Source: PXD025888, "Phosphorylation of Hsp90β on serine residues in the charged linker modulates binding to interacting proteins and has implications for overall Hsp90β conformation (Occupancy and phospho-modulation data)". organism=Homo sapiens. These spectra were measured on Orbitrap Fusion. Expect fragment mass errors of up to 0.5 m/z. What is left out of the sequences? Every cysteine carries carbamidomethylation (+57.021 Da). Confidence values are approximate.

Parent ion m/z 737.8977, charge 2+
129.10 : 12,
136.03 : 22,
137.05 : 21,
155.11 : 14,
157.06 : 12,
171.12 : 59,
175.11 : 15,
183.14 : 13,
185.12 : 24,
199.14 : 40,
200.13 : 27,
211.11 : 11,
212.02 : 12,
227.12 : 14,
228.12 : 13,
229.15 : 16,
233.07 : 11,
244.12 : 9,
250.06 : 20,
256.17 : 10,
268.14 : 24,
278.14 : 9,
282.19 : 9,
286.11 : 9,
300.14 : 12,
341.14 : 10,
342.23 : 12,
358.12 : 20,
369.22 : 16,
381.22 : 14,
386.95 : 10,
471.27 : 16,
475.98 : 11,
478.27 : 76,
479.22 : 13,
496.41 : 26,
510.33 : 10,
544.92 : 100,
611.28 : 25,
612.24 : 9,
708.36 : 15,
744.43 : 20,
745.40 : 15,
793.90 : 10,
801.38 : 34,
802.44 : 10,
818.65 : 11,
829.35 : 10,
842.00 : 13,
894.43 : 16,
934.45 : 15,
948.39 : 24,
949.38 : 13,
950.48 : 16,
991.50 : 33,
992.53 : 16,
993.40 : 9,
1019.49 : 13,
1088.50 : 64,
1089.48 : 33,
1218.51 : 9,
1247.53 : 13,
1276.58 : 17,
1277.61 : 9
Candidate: VVSTPPSVTEPPEK(+8) (firm)
Mods: a heavy SILAC label on K14 | Formula: C59[13C]6H107N13[15N]2O23 | Monoisotopic mass: 1473.7806 Da | Mass error: +0.2 ppm | Matched intensity: 48% | Cleavages seen: 9 of 13 | Protein: A-kinase anchor protein 1, mitochondrial (AKAP1, Q92667) | Protein's organism: Homo sapiens | Neutral mass: 1473.781 Da | Order taken from the database: S7-V8, T9-E10, P12-E13
Identified fragments: 155.11 (y1); 171.12 (a2); 199.14 (b2); 268.14 (b3-H2O); 286.11 (b3); 369.22 (b4-H2O); 381.22 (y3); 478.27 (y4); 479.22 (y4 13C); 496.41 (y9++); 544.92 (y10++); 708.36 (y6); 894.43 (y8); 991.50 (y9); 992.53 (y9 13C); 1088.50 (y10); 1089.48 (y10 13C); 1276.58 (y12); 1277.61 (y12 13C)